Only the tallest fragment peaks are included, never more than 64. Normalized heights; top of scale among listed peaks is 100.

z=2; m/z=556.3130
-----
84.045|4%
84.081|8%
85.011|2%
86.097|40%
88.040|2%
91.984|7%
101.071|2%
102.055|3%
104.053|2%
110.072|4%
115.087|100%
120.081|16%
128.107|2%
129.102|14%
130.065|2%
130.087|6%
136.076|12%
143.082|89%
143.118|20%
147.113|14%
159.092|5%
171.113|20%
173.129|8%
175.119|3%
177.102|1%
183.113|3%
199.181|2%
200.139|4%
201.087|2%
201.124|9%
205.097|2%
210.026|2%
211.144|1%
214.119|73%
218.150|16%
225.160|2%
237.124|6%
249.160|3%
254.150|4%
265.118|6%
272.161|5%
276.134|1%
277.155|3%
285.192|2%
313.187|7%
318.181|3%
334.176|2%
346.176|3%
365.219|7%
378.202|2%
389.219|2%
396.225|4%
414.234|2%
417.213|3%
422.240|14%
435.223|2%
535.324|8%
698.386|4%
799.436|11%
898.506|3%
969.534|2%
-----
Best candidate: [Carbamyl]-VAVTYLGFAK
Assignment confidence: probable, 90%
Chemical formula: C53H82N12O14
Calculated monoisotopic mass: 1110.6073 Da
Observed mass: 1110.611 Da
Residues the ladder does not order: none
Ions assigned: 147.113 y1, 218.150 y2, 365.219 y3, 422.240 y4, 535.324 y5, 698.386 y6, 799.436 y7, 898.506 y8, 969.534 y9, 143.082 b1, 214.119 b2, 313.187 b3, 414.234 b4, 129.102 y1-H2O, 130.087 y1-NH3, 200.139 y2-H2O, 201.124 y2-NH3, 396.225 b4-H2O, 115.087 a1, 285.192 a3, 143.118 internal AV-CO, 171.113 internal AV, 177.102 internal GF-CO, 205.097 internal GF, 237.124 internal TY-CO, 249.160 internal YL-CO, 254.150 internal AVT-H2O, 265.118 internal TY, 272.161 internal AVT, 276.134 internal GFA, 277.155 internal YL, 318.181 internal LGF, 334.176 internal YLG, 378.202 internal TYL, 389.219 internal LGFA, 435.223 internal AVTY, 84.081 imm(K-NH3), 86.097 imm(L/I), 120.081 imm(F), 136.076 imm(Y)

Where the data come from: Source organism: Vibrio anguillarum. The digestion used trypsin. Instrument = Q Exactive; fragmentation = HCD.